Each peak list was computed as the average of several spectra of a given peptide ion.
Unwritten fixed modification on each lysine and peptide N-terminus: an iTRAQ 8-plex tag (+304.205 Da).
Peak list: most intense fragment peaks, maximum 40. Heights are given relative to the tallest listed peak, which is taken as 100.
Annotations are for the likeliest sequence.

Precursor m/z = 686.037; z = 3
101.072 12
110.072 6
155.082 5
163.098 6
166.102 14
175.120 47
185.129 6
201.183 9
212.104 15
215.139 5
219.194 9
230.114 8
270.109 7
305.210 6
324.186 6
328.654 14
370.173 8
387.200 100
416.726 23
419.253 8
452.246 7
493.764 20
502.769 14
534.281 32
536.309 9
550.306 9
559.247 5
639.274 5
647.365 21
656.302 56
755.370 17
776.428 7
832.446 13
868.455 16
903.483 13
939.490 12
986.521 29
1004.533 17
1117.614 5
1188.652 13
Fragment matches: 101.072 (imm Q) | 155.082 (internal-PG) | 175.120 (y1) | 185.129 (internal-LA) | 212.104 (internal-GAT-H2O) | 215.139 (internal-TL) | 230.114 (internal-GAT) | 270.109 (internal-PGD) | 305.210 (intact tag) | 328.654 (y6^2+) | 370.173 (y3-NH3) | 387.200 (y3) | 419.253 (b1) | 534.281 (b2) | 559.247 (y5) | 639.274 (y6-NH3) | 647.365 (b3) | 656.302 (y6) | 755.370 (y7) | 832.446 (b5) | 868.455 (y8) | 903.483 (b6) | 939.490 (y9) | 986.521 (b7-H2O) | 1004.533 (b7) | 1117.614 (b8) | 1188.652 (b9)
Possible identities:
* NDLQGATLAIVPGDPDR [confident]
Mods: only the fixed ones
Molecular formula: C81[13C]7H146N25[15N]O30
Calculated monoisotopic mass: 2055.0903 Da
Matched intensity: 78%
Taxon: Escherichia coli
Residues whose order the peaks leave open: Q4-G5, G13-D14, P15-D16

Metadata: The sample comes from Escherichia coli. Fragmentation was done with HCD.